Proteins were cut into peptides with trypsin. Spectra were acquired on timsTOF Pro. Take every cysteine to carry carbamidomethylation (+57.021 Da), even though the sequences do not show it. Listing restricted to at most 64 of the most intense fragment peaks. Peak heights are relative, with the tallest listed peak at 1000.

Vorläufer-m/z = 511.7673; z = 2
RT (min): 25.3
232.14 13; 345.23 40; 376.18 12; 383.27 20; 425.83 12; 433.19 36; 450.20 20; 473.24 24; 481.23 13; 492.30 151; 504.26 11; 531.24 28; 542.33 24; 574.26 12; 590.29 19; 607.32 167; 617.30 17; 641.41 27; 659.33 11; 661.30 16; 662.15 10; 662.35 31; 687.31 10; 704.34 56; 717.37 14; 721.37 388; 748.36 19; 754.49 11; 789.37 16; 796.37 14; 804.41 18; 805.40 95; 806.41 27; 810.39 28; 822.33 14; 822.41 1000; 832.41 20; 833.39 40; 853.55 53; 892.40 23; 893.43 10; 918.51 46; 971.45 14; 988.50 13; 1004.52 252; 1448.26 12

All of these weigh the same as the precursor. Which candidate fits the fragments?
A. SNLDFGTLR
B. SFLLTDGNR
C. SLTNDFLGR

Option C: SLTNDFLGR.

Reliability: 99%
Fragment matches:
ion	m/z
y2	232.14
y4	492.30
b5	531.24
y5-NH3	590.29
y5	607.32
y6-NH3	704.34
y6	721.37
y7-H2O	804.41
y7-NH3	805.40
y7	822.41